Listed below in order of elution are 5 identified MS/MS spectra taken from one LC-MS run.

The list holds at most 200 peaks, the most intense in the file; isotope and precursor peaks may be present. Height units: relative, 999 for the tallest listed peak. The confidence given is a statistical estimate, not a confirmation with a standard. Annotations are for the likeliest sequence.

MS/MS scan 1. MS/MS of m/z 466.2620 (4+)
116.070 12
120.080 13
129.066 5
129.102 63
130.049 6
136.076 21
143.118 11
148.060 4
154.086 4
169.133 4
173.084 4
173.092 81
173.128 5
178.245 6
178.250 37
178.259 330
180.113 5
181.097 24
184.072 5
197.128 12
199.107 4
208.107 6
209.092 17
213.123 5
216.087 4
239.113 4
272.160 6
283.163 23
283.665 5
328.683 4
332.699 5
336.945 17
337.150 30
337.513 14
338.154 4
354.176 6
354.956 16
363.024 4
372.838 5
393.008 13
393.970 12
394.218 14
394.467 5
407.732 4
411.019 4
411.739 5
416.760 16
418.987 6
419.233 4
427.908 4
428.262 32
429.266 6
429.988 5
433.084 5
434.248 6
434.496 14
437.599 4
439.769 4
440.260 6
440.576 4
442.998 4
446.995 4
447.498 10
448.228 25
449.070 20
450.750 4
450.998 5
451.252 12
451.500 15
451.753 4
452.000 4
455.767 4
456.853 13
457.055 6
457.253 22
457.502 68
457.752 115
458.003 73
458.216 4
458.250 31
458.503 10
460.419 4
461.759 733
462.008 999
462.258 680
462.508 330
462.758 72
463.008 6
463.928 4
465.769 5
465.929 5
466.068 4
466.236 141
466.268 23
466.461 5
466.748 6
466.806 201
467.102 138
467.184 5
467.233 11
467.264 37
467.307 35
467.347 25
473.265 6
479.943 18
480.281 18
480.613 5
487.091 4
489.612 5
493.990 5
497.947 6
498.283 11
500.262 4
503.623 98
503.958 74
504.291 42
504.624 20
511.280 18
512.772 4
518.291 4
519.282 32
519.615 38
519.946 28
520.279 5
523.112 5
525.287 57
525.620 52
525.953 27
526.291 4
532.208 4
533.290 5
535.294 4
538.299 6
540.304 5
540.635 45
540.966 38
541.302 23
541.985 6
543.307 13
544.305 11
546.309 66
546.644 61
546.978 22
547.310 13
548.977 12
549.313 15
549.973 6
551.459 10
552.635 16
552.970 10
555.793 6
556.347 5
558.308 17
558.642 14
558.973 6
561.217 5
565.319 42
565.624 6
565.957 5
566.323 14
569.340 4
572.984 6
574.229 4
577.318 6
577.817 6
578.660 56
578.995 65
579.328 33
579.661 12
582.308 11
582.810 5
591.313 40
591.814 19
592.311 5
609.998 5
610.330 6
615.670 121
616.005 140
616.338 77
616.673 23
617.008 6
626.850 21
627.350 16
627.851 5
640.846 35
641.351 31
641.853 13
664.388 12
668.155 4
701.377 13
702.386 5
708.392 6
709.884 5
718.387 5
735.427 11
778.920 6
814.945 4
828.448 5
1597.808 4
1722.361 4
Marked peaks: {"173.092": "y2 +PG", "272.160": "y3 +V", "428.262": "y4 +R", "565.319": "y5 +H", "283.163": "y5++", "664.388": "y6 +V", "332.699": "y6++", "735.427": "y7 +A", "427.908": "y11+++", "479.943": "y12+++ +R", "503.623": "y13+++ +A", "546.309": "y14+++ +Q", "578.660": "y15+++ +P", "434.248": "y15++++", "354.176": "b3 +QPQ", "208.107": "b2-H2O", "209.092": "b2-NH3", "337.150": "b3-NH3", "555.793": "b9-NH3++", "591.313": "b10-NH3++", "640.846": "b11-NH3++", "461.759": "precursor-H2O++++", "462.008": "precursor-NH3++++", "169.133": "VP-CO internal", "197.128": "VP internal", "448.228": "RYQ internal", "136.076": "imm. Y", "283.665": "y5++ M+1", "338.154": "b3-NH3 M+1", "429.266": "y4 M+1", "462.258": "precursor-NH3++++ M+1", "462.508": "precursor-NH3++++ M+2", "462.758": "precursor-NH3++++ M+3", "480.281": "y12+++ M+1", "480.613": "y12+++ M+2", "503.958": "y13+++ M+1", "504.291": "y13+++ M+2", "504.624": "y13+++ M+3", "546.644": "y14+++ M+1", "546.978": "y14+++ M+2", "547.310": "y14+++ M+3", "566.323": "y5 M+1", "578.995": "y15+++ M+1", "579.328": "y15+++ M+2", "579.661": "y15+++ M+3", "591.814": "b10-NH3++ M+1", "592.311": "b10-NH3++ M+2", "641.351": "b11-NH3++ M+1", "641.853": "b11-NH3++ M+2"}
Peptide call: QPQARYQRVAVHRVPG
ID confidence: 99%
PTMs: none | Calculated mass: 1861.0183 Da

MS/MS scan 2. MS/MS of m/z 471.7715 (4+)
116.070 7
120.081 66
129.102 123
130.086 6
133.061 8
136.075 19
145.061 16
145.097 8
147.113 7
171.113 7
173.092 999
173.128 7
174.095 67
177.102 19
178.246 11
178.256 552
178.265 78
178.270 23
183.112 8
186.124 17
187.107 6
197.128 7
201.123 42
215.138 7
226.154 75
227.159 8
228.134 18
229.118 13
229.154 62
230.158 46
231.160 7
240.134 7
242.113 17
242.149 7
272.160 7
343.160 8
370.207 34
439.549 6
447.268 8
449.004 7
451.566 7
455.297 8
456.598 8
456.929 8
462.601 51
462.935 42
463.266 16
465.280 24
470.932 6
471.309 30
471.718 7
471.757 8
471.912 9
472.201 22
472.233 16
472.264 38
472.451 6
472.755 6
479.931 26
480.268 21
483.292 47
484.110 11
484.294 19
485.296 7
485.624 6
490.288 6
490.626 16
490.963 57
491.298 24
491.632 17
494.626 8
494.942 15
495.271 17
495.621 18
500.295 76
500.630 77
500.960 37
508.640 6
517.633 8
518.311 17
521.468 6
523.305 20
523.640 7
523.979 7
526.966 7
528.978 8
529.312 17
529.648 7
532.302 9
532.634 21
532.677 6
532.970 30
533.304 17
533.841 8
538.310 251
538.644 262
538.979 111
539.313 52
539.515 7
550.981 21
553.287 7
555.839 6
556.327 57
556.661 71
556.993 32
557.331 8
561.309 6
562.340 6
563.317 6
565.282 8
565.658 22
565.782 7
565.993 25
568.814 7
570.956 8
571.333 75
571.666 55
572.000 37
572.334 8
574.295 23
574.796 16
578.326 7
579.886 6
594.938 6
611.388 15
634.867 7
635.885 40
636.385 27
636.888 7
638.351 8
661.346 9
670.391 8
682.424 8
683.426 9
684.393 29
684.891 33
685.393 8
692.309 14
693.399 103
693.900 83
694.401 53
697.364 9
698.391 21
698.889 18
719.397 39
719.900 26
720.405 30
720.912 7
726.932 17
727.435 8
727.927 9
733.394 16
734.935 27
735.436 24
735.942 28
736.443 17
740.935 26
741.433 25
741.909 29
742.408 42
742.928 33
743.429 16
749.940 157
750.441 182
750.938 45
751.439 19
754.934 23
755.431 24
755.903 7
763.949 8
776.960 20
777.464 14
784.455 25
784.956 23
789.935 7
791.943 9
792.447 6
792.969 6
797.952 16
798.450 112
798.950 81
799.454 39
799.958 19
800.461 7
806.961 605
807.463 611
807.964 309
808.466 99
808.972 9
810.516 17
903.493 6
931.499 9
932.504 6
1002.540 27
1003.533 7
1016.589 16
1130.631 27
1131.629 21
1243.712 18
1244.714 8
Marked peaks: {"173.092": "y2 +PG", "272.160": "y3 +V", "145.061": "b2 +SG", "242.113": "b3 +P", "370.207": "b4 +K", "483.292": "b5 +I", "242.149": "b5++", "611.388": "b6 +K", "682.424": "b7 +A", "810.516": "b8 +K", "533.841": "b10++ +KQ", "635.885": "b12++ +GF", "693.399": "b13++ +D", "462.601": "b13+++", "749.940": "b14++ +L", "500.295": "b14+++", "806.961": "b15++ +N", "538.310": "b15+++", "571.333": "b16+++ +V", "465.280": "b5-H2O", "684.393": "b13-H2O++", "684.891": "b13-NH3++", "740.935": "b14-H2O++", "797.952": "b15-H2O++", "798.450": "b15-NH3++", "455.297": "a5", "197.128": "VP internal", "201.123": "DL-CO internal", "226.154": "PK internal", "228.134": "LN internal", "229.118": "DL internal", "343.160": "DLN internal", "120.081": "imm. F", "174.095": "y2 M+1", "227.159": "PK internal M+1", "462.935": "b13+++ M+1", "463.266": "b13+++ M+2", "484.294": "b5 M+1", "485.296": "b5 M+2", "500.630": "b14+++ M+1", "500.960": "b14+++ M+2", "538.644": "b15+++ M+1", "538.979": "b15+++ M+2", "539.313": "b15+++ M+3", "571.666": "b16+++ M+1", "572.000": "b16+++ M+2", "572.334": "b16+++ M+3", "636.385": "b12++ M+1", "636.888": "b12++ M+2", "685.393": "b13-NH3++ M+1", "693.900": "b13++ M+1", "694.401": "b13++ M+2", "741.433": "b14-H2O++ M+1", "750.441": "b14++ M+1", "750.938": "b14++ M+2", "751.439": "b14++ M+3", "798.950": "b15-NH3++ M+1", "799.454": "b15-NH3++ M+2", "799.958": "b15-NH3++ M+3", "807.463": "b15++ M+1", "807.964": "b15++ M+2", "808.466": "b15++ M+3"}
Peptide call: SGPKIKAKKQGFDLNVPG
ID confidence: 99%
PTMs: none | Calculated mass: 1883.0629 Da

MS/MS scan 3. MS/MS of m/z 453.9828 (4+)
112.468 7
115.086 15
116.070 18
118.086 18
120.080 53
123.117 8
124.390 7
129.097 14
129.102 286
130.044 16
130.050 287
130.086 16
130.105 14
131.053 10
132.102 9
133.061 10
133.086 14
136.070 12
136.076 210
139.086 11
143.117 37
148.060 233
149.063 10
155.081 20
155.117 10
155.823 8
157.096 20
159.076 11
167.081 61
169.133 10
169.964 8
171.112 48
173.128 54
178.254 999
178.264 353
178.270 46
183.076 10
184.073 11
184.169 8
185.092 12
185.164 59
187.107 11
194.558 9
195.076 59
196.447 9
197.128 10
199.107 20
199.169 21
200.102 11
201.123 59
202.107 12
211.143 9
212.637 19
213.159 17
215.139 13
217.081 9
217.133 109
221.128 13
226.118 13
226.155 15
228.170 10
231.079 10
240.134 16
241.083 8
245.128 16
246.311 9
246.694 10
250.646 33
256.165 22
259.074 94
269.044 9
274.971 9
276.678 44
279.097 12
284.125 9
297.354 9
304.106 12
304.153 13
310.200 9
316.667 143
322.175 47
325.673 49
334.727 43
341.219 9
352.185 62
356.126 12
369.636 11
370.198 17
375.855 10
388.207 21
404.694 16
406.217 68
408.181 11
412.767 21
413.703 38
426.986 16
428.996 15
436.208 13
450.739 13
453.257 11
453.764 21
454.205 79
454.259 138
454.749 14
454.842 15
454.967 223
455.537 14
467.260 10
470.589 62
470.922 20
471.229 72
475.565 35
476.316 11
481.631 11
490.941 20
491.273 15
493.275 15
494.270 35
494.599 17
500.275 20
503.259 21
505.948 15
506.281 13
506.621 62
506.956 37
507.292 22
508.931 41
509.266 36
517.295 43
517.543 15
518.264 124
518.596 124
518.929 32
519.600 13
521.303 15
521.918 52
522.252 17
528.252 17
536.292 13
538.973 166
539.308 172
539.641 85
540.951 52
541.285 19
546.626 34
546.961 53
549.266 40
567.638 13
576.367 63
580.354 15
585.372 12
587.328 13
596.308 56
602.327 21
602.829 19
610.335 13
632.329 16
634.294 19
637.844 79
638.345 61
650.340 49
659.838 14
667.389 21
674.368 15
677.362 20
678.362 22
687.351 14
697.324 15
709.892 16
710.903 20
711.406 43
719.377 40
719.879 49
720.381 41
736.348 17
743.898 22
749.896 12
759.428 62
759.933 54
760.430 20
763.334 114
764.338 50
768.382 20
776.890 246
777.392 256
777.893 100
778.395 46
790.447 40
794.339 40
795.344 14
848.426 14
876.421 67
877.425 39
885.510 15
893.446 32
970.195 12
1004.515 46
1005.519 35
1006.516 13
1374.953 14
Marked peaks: {"148.060": "y1 +E", "200.102": "b2 +AQ", "471.229": "b4 +RD", "634.294": "b5 +Y", "763.334": "b6 +E", "876.421": "b7 +L", "1004.515": "b8 +K", "602.327": "b10++ +KA", "637.844": "b11++ +A", "719.377": "b12++ +Y", "776.890": "b13++ +D", "518.264": "b13+++", "130.050": "y1-H2O", "183.076": "b2-NH3", "768.382": "b13-NH3++", "848.426": "a7", "136.076": "imm. Y", "131.053": "y1-H2O M+1", "149.063": "y1 M+1", "518.596": "b13+++ M+1", "518.929": "b13+++ M+2", "602.829": "b10++ M+1", "638.345": "b11++ M+1", "719.879": "b12++ M+1", "720.381": "b12++ M+2", "764.338": "b6 M+1", "777.392": "b13++ M+1", "777.893": "b13++ M+2", "778.395": "b13++ M+3", "877.425": "b7 M+1", "1005.519": "b8 M+1", "1006.516": "b8 M+2"}
Peptide call: AQRDYELKKAAYDIE
ID confidence: 99%
PTMs: none | Calculated mass: 1811.9054 Da

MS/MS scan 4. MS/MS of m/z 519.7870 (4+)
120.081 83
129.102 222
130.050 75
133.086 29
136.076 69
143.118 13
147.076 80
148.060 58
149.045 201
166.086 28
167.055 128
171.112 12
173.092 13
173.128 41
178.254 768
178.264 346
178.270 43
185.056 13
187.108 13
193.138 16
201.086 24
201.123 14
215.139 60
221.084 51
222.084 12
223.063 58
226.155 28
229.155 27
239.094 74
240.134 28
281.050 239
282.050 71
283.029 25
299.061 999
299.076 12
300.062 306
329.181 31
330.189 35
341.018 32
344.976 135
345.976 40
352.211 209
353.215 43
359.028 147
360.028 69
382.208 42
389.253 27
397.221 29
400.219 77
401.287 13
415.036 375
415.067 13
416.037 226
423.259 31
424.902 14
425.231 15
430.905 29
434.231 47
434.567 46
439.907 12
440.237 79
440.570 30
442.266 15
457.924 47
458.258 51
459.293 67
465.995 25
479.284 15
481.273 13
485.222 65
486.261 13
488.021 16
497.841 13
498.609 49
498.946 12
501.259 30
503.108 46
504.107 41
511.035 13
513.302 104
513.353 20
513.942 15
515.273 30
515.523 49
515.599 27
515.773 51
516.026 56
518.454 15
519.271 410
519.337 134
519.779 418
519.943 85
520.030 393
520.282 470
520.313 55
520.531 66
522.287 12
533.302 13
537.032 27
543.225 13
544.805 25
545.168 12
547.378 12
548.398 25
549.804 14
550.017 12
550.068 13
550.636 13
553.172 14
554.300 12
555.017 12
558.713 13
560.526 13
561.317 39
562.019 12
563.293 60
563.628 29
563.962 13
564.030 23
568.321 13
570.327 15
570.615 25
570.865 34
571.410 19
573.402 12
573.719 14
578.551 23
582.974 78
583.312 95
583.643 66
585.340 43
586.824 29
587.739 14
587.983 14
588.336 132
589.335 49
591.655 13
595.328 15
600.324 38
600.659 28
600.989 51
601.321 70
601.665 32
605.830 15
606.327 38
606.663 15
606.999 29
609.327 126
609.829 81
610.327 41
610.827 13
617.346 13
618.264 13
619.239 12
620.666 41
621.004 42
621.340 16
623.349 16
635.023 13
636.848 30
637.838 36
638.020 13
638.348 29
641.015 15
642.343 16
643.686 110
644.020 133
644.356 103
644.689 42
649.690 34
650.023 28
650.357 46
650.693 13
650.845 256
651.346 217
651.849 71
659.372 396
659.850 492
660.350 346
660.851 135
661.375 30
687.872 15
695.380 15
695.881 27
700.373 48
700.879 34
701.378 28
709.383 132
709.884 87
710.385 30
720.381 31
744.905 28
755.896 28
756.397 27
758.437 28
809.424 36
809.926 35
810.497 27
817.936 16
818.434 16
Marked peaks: {"147.076": "y1 +Q", "459.293": "y4 +KAL", "588.336": "y5 +E", "659.372": "y6 +A", "330.189": "y6++", "758.437": "y7 +V", "187.108": "b2 +VS", "585.340": "b5 +RKN", "810.497": "b7 +PK", "479.284": "b8++ +F", "544.805": "b9++ +M", "609.327": "b10++ +E", "659.850": "b11++ +T", "440.237": "b11+++", "709.383": "b12++ +V", "744.905": "b13++ +A", "809.424": "b14++ +E", "606.327": "b16+++ +KA", "130.050": "y1-NH3", "442.266": "y4-NH3", "570.327": "y5-H2O", "642.343": "y6-NH3", "486.261": "y9-NH3++", "568.321": "b5-NH3", "600.324": "b10-H2O++", "650.845": "b11-H2O++", "700.373": "b12-H2O++", "329.181": "AEK internal", "400.219": "AEKA internal", "120.081": "imm. F", "440.570": "b11+++ M+1", "589.335": "y5 M+1", "606.663": "b16+++ M+1", "606.999": "b16+++ M+2", "609.829": "b10++ M+1", "610.327": "b10++ M+2", "610.827": "b10++ M+3", "651.346": "b11-H2O++ M+1", "651.849": "b11-H2O++ M+2", "660.350": "b11++ M+1", "660.851": "b11++ M+2", "700.879": "b12-H2O++ M+1", "701.378": "b12-H2O++ M+2", "709.884": "b12++ M+1", "710.385": "b12++ M+2", "809.926": "b14++ M+1"}
Peptide call: VSRKNPKFMETVAEKALQ
ID confidence: 99%
PTMs: none | Calculated mass: 2075.1197 Da

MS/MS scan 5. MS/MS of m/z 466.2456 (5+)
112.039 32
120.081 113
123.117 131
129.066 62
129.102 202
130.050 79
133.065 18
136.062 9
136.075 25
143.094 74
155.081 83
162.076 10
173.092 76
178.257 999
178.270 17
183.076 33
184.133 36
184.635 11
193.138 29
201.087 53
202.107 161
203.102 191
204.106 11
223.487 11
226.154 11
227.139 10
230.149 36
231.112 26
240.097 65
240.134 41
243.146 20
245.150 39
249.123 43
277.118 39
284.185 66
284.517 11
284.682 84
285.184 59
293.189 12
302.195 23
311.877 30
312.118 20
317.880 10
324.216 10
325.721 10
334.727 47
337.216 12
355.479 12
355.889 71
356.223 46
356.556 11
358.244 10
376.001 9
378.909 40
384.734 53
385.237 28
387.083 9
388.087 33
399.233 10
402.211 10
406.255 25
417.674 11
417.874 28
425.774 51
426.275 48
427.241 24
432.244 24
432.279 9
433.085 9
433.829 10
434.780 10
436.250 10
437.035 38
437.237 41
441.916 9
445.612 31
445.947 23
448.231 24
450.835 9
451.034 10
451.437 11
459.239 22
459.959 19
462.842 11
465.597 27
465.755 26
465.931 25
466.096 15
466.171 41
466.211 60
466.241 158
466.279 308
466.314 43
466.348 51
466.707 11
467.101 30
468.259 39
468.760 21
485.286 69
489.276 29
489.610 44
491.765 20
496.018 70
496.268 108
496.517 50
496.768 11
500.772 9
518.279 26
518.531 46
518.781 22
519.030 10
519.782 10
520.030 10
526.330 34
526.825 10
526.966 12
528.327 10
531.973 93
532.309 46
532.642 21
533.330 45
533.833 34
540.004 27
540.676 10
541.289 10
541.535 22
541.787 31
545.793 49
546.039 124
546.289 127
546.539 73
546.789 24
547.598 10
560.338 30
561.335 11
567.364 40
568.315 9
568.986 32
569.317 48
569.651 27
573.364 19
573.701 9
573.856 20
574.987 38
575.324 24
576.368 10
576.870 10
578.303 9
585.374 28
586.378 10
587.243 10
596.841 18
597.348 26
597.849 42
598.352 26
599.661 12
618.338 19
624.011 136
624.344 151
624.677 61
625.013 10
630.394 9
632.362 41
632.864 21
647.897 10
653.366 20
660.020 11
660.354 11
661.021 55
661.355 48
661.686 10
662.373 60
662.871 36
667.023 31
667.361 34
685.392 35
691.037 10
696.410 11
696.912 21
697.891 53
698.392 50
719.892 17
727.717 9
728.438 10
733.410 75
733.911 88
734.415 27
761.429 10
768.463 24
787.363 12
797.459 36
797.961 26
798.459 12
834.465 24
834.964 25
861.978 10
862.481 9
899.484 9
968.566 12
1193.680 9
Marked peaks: {"203.102": "y2 +PS", "432.244": "y4 +TK", "560.338": "y5 +K", "337.216": "y6++ +L", "533.330": "y9++ +VRH", "355.889": "y9+++", "597.849": "y10++ +E", "662.373": "y11++ +E", "441.916": "y11+++", "697.891": "y12++ +A", "733.410": "y13++ +A", "489.276": "y13+++", "797.459": "y14++ +K", "531.973": "y14+++", "861.978": "y15++ +E", "574.987": "y15+++", "624.011": "y16+++ +F", "667.023": "y17+++ +E", "130.050": "b1 +[+42.0106]-S", "653.366": "y11-H2O++", "240.097": "b2-H2O", "312.118": "b3-NH3", "587.243": "b5-H2O", "462.842": "precursor-NH3^5", "358.244": "KTK internal", "120.081": "imm. F", "204.106": "y2 M+1", "356.223": "y9+++ M+1", "356.556": "y9+++ M+2", "489.610": "y13+++ M+1", "532.309": "y14+++ M+1", "532.642": "y14+++ M+2", "533.833": "y9++ M+1", "575.324": "y15+++ M+1", "598.352": "y10++ M+1", "624.344": "y16+++ M+1", "624.677": "y16+++ M+2", "625.013": "y16+++ M+3", "662.871": "y11++ M+1", "667.361": "y17+++ M+1", "698.392": "y12++ M+1", "733.911": "y13++ M+1", "734.415": "y13++ M+2", "797.961": "y14++ M+1", "798.459": "y14++ M+2", "862.481": "y15++ M+1"}
Peptide call: [+42.0106]-SQAEFEKAAEEVRHLKTKPS
ID confidence: 99%
PTMs: acetylation on the N-terminus | Calculated mass: 2326.1917 Da

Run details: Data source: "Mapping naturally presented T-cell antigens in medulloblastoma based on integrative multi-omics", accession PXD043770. The sample is from Homo sapiens. The sample: material: brain tumor tissue; clinical group: medulloblastoma; extract: HLA class II immunoprecipitation (Tü39 and L243). No protease step here; the peptides were measured undigested. Data were collected with HCD fragmentation on Orbitrap Fusion Lumos.